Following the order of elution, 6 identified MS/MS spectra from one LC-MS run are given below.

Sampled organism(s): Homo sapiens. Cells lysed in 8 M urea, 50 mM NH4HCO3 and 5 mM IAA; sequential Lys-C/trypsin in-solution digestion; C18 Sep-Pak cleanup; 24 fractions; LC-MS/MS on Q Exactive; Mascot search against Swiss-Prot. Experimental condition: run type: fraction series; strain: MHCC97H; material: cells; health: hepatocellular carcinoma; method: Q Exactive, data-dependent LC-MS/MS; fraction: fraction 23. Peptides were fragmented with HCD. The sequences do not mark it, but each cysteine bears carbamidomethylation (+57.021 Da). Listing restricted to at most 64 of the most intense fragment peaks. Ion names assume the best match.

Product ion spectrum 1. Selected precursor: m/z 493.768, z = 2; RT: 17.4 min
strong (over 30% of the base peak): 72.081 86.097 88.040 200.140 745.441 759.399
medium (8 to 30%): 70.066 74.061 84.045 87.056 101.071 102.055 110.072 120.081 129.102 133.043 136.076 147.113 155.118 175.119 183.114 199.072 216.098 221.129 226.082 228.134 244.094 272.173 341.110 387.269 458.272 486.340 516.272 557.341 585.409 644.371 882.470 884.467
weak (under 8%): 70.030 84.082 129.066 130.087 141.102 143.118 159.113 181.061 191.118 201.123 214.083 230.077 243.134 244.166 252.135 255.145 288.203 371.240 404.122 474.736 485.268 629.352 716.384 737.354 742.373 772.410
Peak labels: 175.119 [y1]; 272.173 [y2]; 371.240 [y3]; 458.272 [y4]; 557.341 [y5]; 644.371 [y6]; 759.399 [y7]; 228.134 [b2]; 255.145 [y2-NH3]; 221.129 [y4-NH3²⁺]; 742.373 [y7-NH3]; 87.056 [a1]; 200.140 [a2]; 70.066 [imm P]; 72.081 [imm V]; 86.097 [imm L/I]
Proposed sequence: NLN[Deamidated]SVSVPR, almost certain, 99%
Probably co-isolated: NECVVVIR [z=2] - 244.094 [b2]; 288.203 [y2]; 387.269 [y3]; 404.122 [b3]; 486.340 [y4]; 585.409 [y5]; 745.441 [y6]

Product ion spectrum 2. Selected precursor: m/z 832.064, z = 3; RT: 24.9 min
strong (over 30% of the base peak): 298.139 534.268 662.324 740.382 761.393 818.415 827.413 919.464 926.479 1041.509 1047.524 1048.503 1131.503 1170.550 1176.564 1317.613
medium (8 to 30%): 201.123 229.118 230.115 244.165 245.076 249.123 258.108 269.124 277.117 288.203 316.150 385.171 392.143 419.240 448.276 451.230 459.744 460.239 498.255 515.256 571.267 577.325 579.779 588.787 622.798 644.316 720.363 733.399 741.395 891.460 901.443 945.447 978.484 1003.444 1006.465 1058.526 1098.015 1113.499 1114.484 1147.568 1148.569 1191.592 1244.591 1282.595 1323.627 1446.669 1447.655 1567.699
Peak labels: 448.276 [y4]; 577.325 [y5]; 740.382 [y6]; 827.413 [y7]; 926.479 [y8]; 1041.509 [y9]; 1170.550 [y10]; 1317.613 [y11]; 1446.669 [y12]; 419.240 [b3]; 534.268 [b4]; 662.324 [b5]; 761.393 [b6]; 818.415 [b7]; 919.464 [b8]; 460.239 [b8²⁺]; 1047.524 [b9]; 1176.564 [b10]; 588.787 [b10²⁺]; 1323.627 [b11]; 1567.699 [b13]; 644.316 [b5-H2O]; 451.230 [b8-H2O²⁺]; 515.256 [b9-H2O²⁺]; 579.779 [b10-H2O²⁺]; 733.399 [a6]; 1148.569 [a10]; 230.115 [internal TQ]; 245.076 [internal ED]; 249.123 [internal EF-CO]; 258.108 [internal QE]; 277.117 [internal EF]; 392.143 [internal FED]
Proposed sequence: RVYDQVGTQEFEDVSYESTLK picked at isotope +1, highly likely, 90%

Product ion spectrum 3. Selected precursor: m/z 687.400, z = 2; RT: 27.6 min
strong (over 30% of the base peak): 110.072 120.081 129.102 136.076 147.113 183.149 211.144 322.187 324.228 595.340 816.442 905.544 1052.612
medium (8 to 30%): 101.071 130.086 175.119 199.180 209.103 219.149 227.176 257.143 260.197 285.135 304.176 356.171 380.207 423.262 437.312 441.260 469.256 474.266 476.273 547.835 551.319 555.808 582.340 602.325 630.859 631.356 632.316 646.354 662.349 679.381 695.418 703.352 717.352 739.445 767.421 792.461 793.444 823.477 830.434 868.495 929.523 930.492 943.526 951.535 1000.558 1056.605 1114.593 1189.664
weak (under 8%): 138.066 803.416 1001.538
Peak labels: 147.113 [y1]; 260.197 [y2]; 423.262 [y3]; 551.319 [y4]; 679.381 [y5]; 792.461 [y6]; 905.544 [y7]; 1052.612 [y8]; 1189.664 [y9]; 595.340 [y9²⁺]; 630.859 [y10²⁺]; 322.187 [b3]; 469.256 [b4]; 582.340 [b5]; 695.418 [b6]; 823.477 [b7]; 951.535 [b8]; 476.273 [b8²⁺]; 1114.593 [b9]; 129.102 [y1-H2O]; 130.086 [y1-NH3]; 662.349 [y5-NH3]; 304.176 [b3-H2O]; 441.260 [a4]; 199.180 [internal LI-CO]; 209.103 [internal AH]; 227.176 [internal LI]; 285.135 [internal HF]; 356.171 [internal AHF]; 101.071 [imm Q]; 110.072 [imm H]; 120.081 [imm F]; 136.076 [imm Y]; 631.356 [y10²⁺+i]
Proposed sequence: IAHFLIQQYLK, almost certain, 99%

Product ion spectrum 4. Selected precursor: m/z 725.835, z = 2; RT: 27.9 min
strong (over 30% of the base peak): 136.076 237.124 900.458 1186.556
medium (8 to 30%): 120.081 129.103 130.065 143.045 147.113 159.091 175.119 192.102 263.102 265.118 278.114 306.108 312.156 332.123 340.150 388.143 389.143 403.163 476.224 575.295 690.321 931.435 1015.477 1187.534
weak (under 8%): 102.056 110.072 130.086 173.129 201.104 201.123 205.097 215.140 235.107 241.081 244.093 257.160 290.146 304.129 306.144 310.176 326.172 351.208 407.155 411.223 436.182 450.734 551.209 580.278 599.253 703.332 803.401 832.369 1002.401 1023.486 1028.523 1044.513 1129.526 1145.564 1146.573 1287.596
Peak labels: 175.119 [y1]; 290.146 [y2]; 476.224 [y3]; 575.295 [y4]; 690.321 [y5]; 803.401 [y6]; 900.458 [y7]; 450.734 [y7²⁺]; 1015.477 [y8]; 1129.526 [y9]; 1186.556 [y10]; 1287.596 [y11]; 265.118 [b2]; 436.182 [b4]; 551.209 [b5]; 304.129 [b3-H2O]; 237.124 [a2]; 326.172 [internal DPL]; 136.076 [imm Y]; 159.091 [imm W]
Proposed sequence: YTGNDPLDVWDR, almost certain, 99%

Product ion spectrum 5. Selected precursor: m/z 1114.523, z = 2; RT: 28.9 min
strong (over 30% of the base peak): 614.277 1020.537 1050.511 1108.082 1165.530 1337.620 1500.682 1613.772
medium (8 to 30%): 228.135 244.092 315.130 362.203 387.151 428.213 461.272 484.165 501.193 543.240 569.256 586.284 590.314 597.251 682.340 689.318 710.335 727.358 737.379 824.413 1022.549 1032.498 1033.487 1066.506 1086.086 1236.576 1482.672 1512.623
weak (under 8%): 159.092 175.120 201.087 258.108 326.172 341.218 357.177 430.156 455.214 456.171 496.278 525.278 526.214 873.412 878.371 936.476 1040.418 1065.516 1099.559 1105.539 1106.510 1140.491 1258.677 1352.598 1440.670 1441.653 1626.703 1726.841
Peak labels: 362.203 [y3]; 461.272 [y4]; 590.314 [y5]; 737.379 [y6]; 824.413 [y7]; 1050.511 [y9]; 1165.530 [y10]; 1236.576 [y11]; 1337.620 [y12]; 1500.682 [y13]; 1613.772 [y14]; 1726.841 [y15]; 258.108 [b3]; 387.151 [b4]; 501.193 [b5]; 614.277 [b6]; 727.358 [b7]; 1032.498 [y9-H2O]; 1033.487 [y9-NH3]; 1482.672 [y13-H2O]; 484.165 [b5-NH3]; 597.251 [b6-NH3]; 710.335 [b7-NH3]; 586.284 [a6]; 201.087 [internal AE]; 228.135 [internal NL]; 244.092 [internal EN]; 315.130 [internal AEN]; 341.218 [internal NLI]; 357.177 [internal ENL]; 428.213 [internal AENL]; 430.156 [internal DAEN]; 689.318 [internal PESFEV]
Proposed sequence: ADAENLIYTADPESFEVNTK picked at isotope +1, highly likely, 90%

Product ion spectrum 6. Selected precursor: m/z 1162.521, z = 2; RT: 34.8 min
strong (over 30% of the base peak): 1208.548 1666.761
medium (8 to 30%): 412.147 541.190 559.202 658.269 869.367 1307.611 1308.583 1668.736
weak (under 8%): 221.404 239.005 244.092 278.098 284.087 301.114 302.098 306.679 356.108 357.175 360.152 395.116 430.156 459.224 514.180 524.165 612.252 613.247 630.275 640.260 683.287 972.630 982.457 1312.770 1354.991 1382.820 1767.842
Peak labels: 683.287 [y5]; 869.367 [y6]; 982.457 [y7]; 1208.548 [y9]; 1307.611 [y10]; 1666.761 [y13]; 302.098 [b3]; 430.156 [b4]; 559.202 [b5]; 658.269 [b6]; 284.087 [b3-H2O]; 412.147 [b4-H2O]; 541.190 [b5-H2O]; 640.260 [b6-H2O]; 630.275 [a6]; 244.092 [internal N[Deamidated]Q]; 301.114 [internal GN[Deamidated]Q]; 357.175 [internal QEV]; 459.224 [internal VPFD]
Proposed sequence: EGN[Deamidated]QEVPFDVPELWYEDEK, highly likely, 85%; alternatively EGNQ[Deamidated]EVPFDVPELWYEDEK, less likely, 15%
The peaks do not settle the modification site.